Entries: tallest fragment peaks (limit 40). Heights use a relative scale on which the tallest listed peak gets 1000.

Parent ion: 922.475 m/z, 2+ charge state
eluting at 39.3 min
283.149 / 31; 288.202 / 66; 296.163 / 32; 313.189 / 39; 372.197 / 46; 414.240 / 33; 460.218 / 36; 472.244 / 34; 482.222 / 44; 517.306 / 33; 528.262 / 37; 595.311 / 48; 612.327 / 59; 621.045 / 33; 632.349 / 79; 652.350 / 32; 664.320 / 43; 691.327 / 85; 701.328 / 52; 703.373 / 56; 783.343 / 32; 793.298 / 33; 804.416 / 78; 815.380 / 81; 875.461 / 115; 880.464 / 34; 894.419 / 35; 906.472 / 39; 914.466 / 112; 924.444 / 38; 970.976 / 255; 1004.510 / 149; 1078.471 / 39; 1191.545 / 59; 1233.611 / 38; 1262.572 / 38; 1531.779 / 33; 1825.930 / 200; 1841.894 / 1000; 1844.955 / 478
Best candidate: QALADLDLEATADSAAIR
How sure: 0.90
PTMs: none
Molecular formula: C77H130N22O30
Intensity explained: 20%
Cleavages seen: 8 of 17
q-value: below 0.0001
Protein: DnaJ domain protein (CCNA_03105, A0A0H3CDY5)
Position in protein: 158-175
Species: Caulobacter vibrioides
Neutral mass: 1842.935 Da
Assigned peaks: y2 288.202 | b3-NH3 296.163 | b3 313.189 | b5-NH3 482.222 | y5 517.306 | b6-NH3 595.311 | b6 612.327 | y7 703.373 | y8 804.416 | y9 875.461 | y10 1004.510 | y15 1531.779

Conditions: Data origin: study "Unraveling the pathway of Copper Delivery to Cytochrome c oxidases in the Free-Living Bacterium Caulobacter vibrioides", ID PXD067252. Source organism: Caulobacter vibrioides NA1000. Sample details: strain: NA1000; material: whole cells. Cleaved with trypsin. MS/MS acquired on timsTOF Pro.